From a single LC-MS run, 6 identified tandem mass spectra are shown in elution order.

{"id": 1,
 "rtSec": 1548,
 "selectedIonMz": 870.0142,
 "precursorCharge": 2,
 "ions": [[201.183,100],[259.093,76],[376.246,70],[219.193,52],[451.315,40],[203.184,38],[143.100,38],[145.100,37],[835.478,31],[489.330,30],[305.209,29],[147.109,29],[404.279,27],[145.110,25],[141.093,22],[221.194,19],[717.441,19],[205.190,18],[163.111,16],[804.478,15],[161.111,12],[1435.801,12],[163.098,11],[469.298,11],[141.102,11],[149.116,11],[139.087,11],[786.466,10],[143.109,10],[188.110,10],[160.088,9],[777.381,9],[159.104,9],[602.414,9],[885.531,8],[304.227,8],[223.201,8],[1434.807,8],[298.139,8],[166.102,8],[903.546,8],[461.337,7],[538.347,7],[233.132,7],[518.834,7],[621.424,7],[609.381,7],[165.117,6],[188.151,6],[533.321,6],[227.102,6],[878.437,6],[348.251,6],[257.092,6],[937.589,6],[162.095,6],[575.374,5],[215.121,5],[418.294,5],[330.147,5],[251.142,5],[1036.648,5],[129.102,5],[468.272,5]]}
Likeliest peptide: (itraq8)-AILDSVPEASK(itraq8) via the M+1 peak, 99%
Modified residues: an iTRAQ 8-plex tag on the N-terminus and an iTRAQ 8-plex tag on K11 | Molecular formula: C63[13C]14H132N18[15N]2O24 | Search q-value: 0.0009
Peak identities:
  451.315 y1+
  538.347 y2+
  609.381 y3+
  835.478 y5+
  376.246 b1+
  489.330 b2+
  602.414 b3+
  717.441 b4+
  804.478 b5+
  903.546 b6+
  786.466 b5-H2O+
  885.531 b6-H2O+
  348.251 a1+
  461.337 a2+
  298.139 internal PEA
  305.209 intact tag

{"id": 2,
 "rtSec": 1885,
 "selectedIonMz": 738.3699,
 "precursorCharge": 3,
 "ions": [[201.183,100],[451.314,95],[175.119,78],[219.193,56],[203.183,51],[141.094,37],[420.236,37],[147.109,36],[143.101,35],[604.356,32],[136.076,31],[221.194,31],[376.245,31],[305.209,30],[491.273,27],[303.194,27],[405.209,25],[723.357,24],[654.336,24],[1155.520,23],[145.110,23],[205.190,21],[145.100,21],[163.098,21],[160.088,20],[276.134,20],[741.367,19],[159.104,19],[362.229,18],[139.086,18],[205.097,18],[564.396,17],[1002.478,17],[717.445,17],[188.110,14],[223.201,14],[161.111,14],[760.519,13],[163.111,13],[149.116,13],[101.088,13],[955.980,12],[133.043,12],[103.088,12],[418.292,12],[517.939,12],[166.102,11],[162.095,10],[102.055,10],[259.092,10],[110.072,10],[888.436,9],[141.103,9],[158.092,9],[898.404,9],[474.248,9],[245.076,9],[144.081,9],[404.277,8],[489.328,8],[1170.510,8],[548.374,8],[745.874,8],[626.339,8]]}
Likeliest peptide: (itraq8)-DAYSFNLDEEC(cam)LK(itraq8) via the M+1 peak, 99%
Modified residues: an iTRAQ 8-plex tag on the N-terminus, carbamidomethylation on C11 and an iTRAQ 8-plex tag on K13 | Molecular formula: C83[13C]14H150N22[15N]2O32S | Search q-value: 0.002
Peak identities:
  451.314 y1+
  564.396 y2+
  420.236 b1+
  491.273 b2+
  654.336 b3+
  741.367 b4+
  888.436 b5+
  1002.478 b6+
  723.357 b4-H2O+
  626.339 a3+
  102.055 E immonium
  133.043 C(cam) immonium
  136.076 Y immonium
  305.209 intact tag

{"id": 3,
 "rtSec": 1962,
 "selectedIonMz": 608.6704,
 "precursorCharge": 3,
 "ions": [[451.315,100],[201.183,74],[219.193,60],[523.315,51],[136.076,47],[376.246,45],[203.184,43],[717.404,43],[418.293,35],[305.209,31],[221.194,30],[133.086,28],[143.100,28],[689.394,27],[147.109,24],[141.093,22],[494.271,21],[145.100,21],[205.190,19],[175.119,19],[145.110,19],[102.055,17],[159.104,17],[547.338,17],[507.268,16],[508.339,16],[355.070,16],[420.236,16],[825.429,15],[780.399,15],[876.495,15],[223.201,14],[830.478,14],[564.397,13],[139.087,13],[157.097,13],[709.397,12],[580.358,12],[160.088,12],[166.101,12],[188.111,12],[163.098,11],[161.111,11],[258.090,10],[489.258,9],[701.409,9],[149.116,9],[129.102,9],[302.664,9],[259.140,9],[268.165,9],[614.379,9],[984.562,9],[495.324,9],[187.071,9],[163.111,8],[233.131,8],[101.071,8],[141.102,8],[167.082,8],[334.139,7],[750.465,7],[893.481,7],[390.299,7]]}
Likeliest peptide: (itraq8)-AFPC(cam)LVESYK(itraq8) via the M+2 peak, 99%
Modified residues: an iTRAQ 8-plex tag on the N-terminus, carbamidomethylation on C4 and an iTRAQ 8-plex tag on K10 | Molecular formula: C70[13C]14H132N18[15N]2O22S | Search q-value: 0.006
Peak identities:
  451.315 y1+
  614.379 y2+
  701.409 y3+
  376.246 b1+
  523.315 b2+
  780.399 b4+
  893.481 b5+
  495.324 a2+
  102.055 E immonium
  136.076 Y immonium
  305.209 intact tag

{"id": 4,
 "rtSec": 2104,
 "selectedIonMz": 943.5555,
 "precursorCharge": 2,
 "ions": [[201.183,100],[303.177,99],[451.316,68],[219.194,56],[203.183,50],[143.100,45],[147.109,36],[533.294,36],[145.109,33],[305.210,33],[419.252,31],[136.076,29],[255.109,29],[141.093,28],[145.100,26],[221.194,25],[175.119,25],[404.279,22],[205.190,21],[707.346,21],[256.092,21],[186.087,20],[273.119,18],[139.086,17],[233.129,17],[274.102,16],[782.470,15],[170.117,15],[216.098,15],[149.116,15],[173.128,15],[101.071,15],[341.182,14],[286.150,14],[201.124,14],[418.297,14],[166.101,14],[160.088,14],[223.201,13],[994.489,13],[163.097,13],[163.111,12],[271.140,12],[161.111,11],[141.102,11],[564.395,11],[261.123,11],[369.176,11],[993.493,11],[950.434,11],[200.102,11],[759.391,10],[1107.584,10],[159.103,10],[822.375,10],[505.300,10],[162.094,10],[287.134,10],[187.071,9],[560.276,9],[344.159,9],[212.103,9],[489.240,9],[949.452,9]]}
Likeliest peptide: (itraq8)-NNPEYALLTLK(itraq8) via the M+2 peak, 99%
Modified residues: an iTRAQ 8-plex tag on the N-terminus and an iTRAQ 8-plex tag on K11 | Molecular formula: C72[13C]14H142N20[15N]2O24 | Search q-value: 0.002
Peak identities:
  451.316 y1+
  564.395 y2+
  419.252 b1+
  533.294 b2+
  759.391 b4+
  993.493 b6+
  505.300 a2+
  136.076 Y immonium
  305.210 intact tag
  994.489 b6+ isotope

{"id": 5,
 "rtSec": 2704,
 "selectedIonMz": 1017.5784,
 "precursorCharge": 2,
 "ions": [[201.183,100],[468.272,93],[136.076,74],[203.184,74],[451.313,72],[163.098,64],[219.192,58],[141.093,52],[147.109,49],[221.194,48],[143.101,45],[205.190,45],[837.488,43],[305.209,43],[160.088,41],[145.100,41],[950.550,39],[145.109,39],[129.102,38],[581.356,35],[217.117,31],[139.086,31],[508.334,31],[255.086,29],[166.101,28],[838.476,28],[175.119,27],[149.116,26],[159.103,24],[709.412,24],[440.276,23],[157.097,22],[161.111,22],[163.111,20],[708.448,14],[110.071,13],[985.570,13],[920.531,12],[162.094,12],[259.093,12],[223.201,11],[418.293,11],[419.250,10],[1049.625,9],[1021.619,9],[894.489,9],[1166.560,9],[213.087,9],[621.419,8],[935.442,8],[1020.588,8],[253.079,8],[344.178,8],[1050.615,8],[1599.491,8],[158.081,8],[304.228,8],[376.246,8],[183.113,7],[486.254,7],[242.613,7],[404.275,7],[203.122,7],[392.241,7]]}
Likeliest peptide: (itraq8)-YLQQLVM(ox)ESLGK(itraq8) via the M+1 peak, 99%
Modified residues: an iTRAQ 8-plex tag on the N-terminus, oxidation on M7 and an iTRAQ 8-plex tag on K12 | Molecular formula: C77[13C]14H153N21[15N]2O26S | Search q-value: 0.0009
Peak identities:
  451.313 y1+
  508.334 y2+
  621.419 y3+
  708.448 y4+
  837.488 y5+
  468.272 b1+
  581.356 b2+
  709.412 b3+
  950.550 b5+
  1049.625 b6+
  920.531 y6-CH4SO+
  440.276 a1+
  1021.619 a6+
  136.076 Y immonium
  305.209 intact tag

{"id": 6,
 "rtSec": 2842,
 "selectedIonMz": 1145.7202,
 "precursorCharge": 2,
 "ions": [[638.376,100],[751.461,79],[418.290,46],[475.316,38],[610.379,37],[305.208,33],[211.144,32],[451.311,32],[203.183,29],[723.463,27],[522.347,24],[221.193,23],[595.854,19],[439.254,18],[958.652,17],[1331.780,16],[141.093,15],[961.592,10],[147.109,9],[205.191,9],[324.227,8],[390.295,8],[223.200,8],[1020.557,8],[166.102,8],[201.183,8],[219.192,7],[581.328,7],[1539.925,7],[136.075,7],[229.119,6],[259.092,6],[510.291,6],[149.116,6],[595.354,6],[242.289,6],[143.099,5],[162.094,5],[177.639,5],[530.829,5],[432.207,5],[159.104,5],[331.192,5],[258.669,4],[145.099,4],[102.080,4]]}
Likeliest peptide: (itraq8)-LGYIPIVEAAPLIIAK(itraq8) via the M+1 peak, 99%
Modified residues: an iTRAQ 8-plex tag on the N-terminus and an iTRAQ 8-plex tag on K16 | Molecular formula: C96[13C]14H185N23[15N]2O26 | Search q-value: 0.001
Peak identities:
  451.311 y1+
  522.347 y2+
  958.652 y6+
  418.290 b1+
  475.316 b2+
  638.376 b3+
  751.461 b4+
  961.592 b6+
  1331.780 b10+
  390.295 a1+
  610.379 a3+
  723.463 a4+
  211.144 internal IP
  229.119 internal VE
  324.227 internal IPI
  439.254 internal PIVE
  510.291 internal PIVEA
  581.328 internal PIVEAA
  136.075 Y immonium
  305.208 intact tag

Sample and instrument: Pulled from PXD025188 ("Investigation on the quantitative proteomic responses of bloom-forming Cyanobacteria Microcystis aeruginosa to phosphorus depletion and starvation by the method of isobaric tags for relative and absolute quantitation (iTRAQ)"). Source species: Microcystis aeruginosa. Recorded for this sample: strain: FACHB-905; material: cells; medium: BG-11 with varied phosphorus; time: 7 days; mixed conditions: phosphorus 5.4 mg/L (2 replicates), 0.054 mg/L (3 replicates), 0 mg/L (3 replicates); fraction: SCX fraction 6. Proteins were digested with trypsin. Fragmentation: HCD; instrument: Q Exactive HF.